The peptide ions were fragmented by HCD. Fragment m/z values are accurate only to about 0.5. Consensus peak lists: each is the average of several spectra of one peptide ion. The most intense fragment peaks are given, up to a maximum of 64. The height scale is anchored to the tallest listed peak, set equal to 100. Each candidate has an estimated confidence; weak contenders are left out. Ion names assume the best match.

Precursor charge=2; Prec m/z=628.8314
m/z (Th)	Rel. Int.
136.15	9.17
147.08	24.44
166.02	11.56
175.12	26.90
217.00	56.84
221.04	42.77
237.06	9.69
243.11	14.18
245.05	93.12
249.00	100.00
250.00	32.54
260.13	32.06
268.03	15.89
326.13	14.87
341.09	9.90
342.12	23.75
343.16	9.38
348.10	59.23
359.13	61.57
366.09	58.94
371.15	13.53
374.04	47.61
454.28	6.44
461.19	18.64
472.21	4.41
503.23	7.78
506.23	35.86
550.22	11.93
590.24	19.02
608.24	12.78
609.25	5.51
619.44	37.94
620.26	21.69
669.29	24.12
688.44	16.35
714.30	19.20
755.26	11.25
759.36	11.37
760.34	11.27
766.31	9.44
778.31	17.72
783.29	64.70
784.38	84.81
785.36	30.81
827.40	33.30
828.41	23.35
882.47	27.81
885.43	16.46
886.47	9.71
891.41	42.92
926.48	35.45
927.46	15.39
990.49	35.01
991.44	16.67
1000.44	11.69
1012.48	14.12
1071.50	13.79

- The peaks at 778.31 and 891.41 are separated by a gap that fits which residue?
  The residue matching the gap of 113.10 is leucine or isoleucine (L/I), residue mass 113.08.

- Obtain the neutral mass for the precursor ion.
  Mass (neutral) 1255.648 Da, computed as (m/z − 1.00728) × 2.

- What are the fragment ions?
  147.08 y1 +K; 260.13 y2 +L; 778.31 y6; 891.41 y7 +L; 990.49 y8 +V; 366.09 b3 +EHV; 608.24 b5 +LE; 755.26 b6 +M[+15.9949]; 243.11 y2-NH3; 371.15 y3-H2O; 249.00 b2-H2O; 348.10 b3-H2O; 461.19 b4-H2O; 590.24 b5-H2O; 619.44 parent-H2O^2; 609.25 b5 13C; 991.44 y8 13C

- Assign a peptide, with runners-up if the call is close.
  EHVLEM[+15.9949]LELK [high]

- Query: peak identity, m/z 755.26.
  m/z 755.26 = b6; the first 6 residues (EHVLEM), charge 1+.

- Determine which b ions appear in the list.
  b3, b5 and b6.